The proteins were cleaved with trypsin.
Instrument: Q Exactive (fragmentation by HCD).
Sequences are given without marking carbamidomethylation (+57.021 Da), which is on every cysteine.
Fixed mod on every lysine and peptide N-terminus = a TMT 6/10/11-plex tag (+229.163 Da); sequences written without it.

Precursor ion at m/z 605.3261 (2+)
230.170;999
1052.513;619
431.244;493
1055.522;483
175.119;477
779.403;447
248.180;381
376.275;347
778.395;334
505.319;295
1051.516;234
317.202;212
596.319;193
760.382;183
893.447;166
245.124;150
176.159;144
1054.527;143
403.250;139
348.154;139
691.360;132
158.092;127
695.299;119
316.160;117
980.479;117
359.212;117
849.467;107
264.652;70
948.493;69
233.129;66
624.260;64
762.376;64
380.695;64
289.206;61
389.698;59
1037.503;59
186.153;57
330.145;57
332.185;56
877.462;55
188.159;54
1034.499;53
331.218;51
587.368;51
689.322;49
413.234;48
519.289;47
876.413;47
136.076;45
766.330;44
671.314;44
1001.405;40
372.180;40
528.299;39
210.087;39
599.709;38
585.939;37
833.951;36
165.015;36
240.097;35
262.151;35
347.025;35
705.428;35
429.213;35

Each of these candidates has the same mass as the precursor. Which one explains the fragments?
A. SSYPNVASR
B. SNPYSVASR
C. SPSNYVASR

B. The b and y ion matches total 7 for A, 12 for B and 7 for C.

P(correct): 99%
Labelled peaks:
230.17 → whole tag
431.24 → b2
175.12 → y1
779.40 → y7
778.40 → b5
317.20 → b1
596.32 → precursor-H2O++
760.38 → b5-H2O
893.45 → y8
245.12 → y2-NH3
403.25 → a2
348.15 → PYS internal
691.36 → b4
158.09 → y1-NH3
316.16 → y3-NH3
849.47 → a6
948.49 → b7
762.38 → y7-NH3
289.21 → a1
330.15 → PYS-H2O internal
877.46 → b6
413.23 → b2-H2O
519.29 → y5
876.41 → y8-NH3
136.08 → immonium Y
528.30 → b3
262.15 → y2